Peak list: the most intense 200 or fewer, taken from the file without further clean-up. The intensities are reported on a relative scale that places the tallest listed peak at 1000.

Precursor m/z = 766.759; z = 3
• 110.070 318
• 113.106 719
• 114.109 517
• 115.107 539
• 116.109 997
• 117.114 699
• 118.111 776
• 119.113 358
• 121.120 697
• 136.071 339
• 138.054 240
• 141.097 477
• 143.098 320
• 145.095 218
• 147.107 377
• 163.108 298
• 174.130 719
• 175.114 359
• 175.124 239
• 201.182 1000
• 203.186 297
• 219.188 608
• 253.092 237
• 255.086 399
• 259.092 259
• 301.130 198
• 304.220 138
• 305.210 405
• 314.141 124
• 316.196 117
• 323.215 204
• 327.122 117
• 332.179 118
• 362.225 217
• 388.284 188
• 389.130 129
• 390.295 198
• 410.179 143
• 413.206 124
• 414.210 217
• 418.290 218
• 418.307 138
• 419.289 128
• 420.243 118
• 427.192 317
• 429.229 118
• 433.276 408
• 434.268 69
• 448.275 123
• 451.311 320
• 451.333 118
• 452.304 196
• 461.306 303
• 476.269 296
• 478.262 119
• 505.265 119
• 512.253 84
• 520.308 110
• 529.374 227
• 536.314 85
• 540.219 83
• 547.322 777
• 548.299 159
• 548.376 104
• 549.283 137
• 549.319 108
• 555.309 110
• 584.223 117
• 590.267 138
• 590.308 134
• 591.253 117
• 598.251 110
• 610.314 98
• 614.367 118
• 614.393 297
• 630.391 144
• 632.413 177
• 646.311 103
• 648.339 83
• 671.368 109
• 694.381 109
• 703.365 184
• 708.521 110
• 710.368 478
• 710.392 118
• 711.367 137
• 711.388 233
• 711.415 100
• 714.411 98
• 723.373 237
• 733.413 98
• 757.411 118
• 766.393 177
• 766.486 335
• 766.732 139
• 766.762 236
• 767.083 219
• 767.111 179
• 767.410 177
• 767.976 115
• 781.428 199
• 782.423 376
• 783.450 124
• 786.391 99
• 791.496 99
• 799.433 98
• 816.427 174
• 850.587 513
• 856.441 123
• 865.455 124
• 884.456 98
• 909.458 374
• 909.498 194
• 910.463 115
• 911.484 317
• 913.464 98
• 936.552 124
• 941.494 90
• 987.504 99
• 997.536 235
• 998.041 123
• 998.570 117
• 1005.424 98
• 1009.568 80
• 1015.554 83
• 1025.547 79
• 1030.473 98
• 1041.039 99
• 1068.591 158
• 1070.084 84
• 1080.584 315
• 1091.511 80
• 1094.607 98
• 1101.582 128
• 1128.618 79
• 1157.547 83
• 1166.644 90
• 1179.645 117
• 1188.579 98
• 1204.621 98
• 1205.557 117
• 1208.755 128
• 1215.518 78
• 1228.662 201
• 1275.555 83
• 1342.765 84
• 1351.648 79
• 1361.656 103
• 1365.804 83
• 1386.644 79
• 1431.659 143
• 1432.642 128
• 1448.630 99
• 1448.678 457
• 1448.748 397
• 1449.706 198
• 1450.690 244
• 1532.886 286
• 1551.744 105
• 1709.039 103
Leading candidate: [+304.2054]-LK[+304.2054]PFNC[+57.0215]NLLYHDR
Certainty: 90%
Modifications: an iTRAQ 8-plex tag on the N-terminus, an iTRAQ 8-plex tag on K2 and carbamidomethylation on C6 | Formula: C90[13C]14H164N28[15N]2O26S | Calculated mass: 2297.2564 Da | Bond coverage: 7 of 12 | Source protein: Formate dehydrogenase, mitochondrial (Ahy_A05g022553, A0A444Z225) | Organism: Arachis hypogaea | Order not fixed by the main ion series: P3-N5, C6-N7, H11-R13
Fragment matches:
116.109,reporter ion
118.111,reporter ion
113.106,reporter ion
117.114,reporter ion
121.120,reporter ion
115.107,reporter ion
114.109,reporter ion
850.587,b2
1448.678,y11
305.210,tag ion
119.113,reporter ion
110.070,imm. H
766.762,precursor^3
418.290,b1
390.295,a1
703.365,y5
816.427,y6
410.179,y3-NH3
1431.659,y11-NH3
590.267,y4
1208.755,b5
936.552,b10^2
733.413,b7-NH3^2
913.464,y7-NH3

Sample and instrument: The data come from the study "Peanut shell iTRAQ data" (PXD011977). The origin of the sample is Arachis hypogaea. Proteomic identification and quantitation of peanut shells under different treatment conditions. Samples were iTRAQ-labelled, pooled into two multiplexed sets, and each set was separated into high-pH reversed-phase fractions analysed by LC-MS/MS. Sample conditions: run type: fraction series; material: shell; extract: high-pH reversed-phase peptide fraction; itraq channels: mixed treatment conditions. Digestion of the proteins employed trypsin. Measurements were performed with TripleTOF 5600 as the instrument.